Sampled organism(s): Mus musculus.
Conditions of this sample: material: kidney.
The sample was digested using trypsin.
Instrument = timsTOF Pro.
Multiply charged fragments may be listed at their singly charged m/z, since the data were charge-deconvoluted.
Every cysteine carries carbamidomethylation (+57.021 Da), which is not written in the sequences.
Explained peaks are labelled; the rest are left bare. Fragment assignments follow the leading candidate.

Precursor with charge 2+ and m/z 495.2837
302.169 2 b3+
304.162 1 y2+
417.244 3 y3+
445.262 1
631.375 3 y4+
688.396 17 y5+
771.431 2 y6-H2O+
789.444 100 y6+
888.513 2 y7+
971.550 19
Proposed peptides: {"TVTGK[+86.0368]IER": "likely", "TVTGK[+86.0368]LER": "long shot"}
Leucine and isoleucine cannot be told apart here.
Observed mass: 988.553 Da